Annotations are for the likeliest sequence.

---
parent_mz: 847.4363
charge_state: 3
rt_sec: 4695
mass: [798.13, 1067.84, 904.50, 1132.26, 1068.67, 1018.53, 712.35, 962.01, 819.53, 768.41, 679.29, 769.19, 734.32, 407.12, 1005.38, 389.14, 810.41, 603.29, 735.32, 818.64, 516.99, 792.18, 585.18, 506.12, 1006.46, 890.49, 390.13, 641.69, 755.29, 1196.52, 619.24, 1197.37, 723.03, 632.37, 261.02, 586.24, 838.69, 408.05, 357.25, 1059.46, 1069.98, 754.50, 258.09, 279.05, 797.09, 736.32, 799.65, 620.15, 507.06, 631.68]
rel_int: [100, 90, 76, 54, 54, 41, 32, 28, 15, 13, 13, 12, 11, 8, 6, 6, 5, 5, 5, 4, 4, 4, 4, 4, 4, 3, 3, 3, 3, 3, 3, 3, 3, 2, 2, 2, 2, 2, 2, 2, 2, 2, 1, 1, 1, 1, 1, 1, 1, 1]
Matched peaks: 389.14 is y3-H2O; 407.12 is y3; 408.05 is y3 M+1; 506.12 is y4; 507.06 is y4 M+1; 516.99 is b7^2; 619.24 is y5; 620.15 is y5 M+1; 712.35 is b10^2; 734.32 is y6; 735.32 is y6 M+1; 768.41 is b11^2; 904.50 is y8; 1005.38 is y9; 1006.46 is y9 M+1; 1018.53 is b16^2; 1067.84 is b17^2
Candidates:
1) (tmt)-LQVEHPVTEC(cam)ITGLDLVQEM (firm)
Mods: a TMT 6/10/11-plex tag on the N-terminus and carbamidomethylation on C10; Chemical formula: C107[13C]4H183N26[15N]O36S2; Calculated monoisotopic mass: 2539.2865 Da; Intensity explained: 48%; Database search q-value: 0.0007; Observed mass: 2539.287 Da; Termini: one end was not made by the enzyme; Order not shown by the fragments: L1-V7, T8-C10, G13-L14, Q18-M20

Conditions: The biological source of the sample is Homo sapiens. Recorded for this sample: material: cells (streptavidin-enriched proximity-labeled proteins); genotype: doxycycline-inducible AT1R-APEX overexpression; extract: biotin-streptavidin enrichment; method: TMT multiplexed labeling, Orbitrap. Digested with trypsin. The experiment used CID for fragmentation. Low-resolution MS/MS; allow 0.5 m/z on fragment masses.